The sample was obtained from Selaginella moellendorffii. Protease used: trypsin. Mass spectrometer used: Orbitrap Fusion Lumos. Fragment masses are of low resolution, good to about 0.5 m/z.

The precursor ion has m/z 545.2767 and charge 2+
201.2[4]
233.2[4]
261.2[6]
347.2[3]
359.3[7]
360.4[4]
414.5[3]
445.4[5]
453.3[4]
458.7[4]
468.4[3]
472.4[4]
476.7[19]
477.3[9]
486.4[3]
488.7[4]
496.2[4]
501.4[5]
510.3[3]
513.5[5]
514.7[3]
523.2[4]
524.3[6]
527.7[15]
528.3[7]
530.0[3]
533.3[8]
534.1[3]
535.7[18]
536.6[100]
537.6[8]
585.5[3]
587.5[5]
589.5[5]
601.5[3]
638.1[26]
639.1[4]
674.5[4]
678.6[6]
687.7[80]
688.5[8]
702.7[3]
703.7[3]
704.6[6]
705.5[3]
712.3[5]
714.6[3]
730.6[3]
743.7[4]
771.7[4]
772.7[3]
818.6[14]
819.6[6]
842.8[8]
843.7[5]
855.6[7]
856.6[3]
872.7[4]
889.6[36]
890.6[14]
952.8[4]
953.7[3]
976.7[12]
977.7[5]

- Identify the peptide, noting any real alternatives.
  LSANDLEEAK
Probability correct: 0.99

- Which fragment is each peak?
  - b5+, 501.4
- prec-H2O++, 536.6
- y5+, 589.5
- y6+, 704.6
- y6+ 13C, 705.5
- b7+, 743.7
- y7+, 818.6
- y7+ 13C, 819.6
- b8-NH3+, 855.6
- b8-NH3+ 13C, 856.6
- y8+, 889.6
- y8+ 13C, 890.6
- y9+, 976.7
- y9+ 13C, 977.7

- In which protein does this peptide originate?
  L-ascorbate peroxidase (SELMODRAFT_108251, D8S4D0), residues 69 to 78 (shared; other genes: 1).